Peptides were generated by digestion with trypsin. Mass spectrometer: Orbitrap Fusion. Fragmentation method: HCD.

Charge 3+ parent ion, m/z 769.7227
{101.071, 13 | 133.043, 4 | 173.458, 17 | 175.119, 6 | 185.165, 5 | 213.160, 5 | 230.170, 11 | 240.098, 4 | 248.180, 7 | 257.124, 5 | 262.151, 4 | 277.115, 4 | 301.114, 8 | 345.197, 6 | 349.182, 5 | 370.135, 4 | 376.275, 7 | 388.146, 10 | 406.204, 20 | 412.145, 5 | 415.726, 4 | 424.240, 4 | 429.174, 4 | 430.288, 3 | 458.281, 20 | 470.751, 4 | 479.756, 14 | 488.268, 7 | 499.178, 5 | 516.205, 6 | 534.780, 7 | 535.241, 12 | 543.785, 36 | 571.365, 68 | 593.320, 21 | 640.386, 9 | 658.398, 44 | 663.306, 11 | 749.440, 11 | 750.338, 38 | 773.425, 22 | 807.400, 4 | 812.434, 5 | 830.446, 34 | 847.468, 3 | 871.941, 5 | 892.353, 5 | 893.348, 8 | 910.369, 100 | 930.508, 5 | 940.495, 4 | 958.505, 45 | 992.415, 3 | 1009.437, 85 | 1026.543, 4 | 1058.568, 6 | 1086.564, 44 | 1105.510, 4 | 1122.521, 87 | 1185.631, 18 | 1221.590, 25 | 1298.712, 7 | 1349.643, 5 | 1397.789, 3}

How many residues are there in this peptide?
Number of residues: 19.

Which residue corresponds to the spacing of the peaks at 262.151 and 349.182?
They sit 87.031 apart, and that matches serine (S) (residue mass 87.032).

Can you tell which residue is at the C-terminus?
Arginine [R].

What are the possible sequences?
[+229.1629]-DILSN[+0.9840]GQQVLVC[+57.0215]SQEGSSR - confident, 99%

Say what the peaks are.
y8+ at 910.369, y10+ at 1122.521, y9+ at 1009.437, b3+ at 571.365, b7+ at 958.505, b8+ at 1086.564, b4+ at 658.398, y7+ at 750.338, b6+ at 830.446, y11+ at 1221.590, b5+ at 773.425, y4+ at 406.204, b2+ at 458.281, b9+ at 1185.631, imm Q at 101.071, y6+ at 663.306, intact tag at 230.170, int. SN[+0.9840]GQ at 388.146, b4-H2O+ at 640.386, int. N[+0.9840]GQ at 301.114, y8-NH3+ at 893.348, b10+ at 1298.712, b1+ at 345.197, y1+ at 175.119, a8+ at 1058.568, int. QQ at 257.124, y8-H2O+ at 892.353, a7+ at 930.508, int. VL-CO at 185.165, y3+ at 349.182, y12+ at 1349.643, b6-H2O+ at 812.434, int. VL at 213.160, int. N[+0.9840]GQQ at 429.174, imm C(cam) at 133.043, y2+ at 262.151, b7-H2O+ at 940.495, b11+ at 1397.789, a2+ at 430.288, y9-NH3+ at 992.415

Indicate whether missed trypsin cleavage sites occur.
Missed cleavages: none.

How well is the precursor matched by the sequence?
The m/z should be 769.7198 in theory, so the error is +3.8 ppm.

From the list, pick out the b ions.
b1, b2, b3, b4, b5, b6, b7, b8, b9, b10 and b11.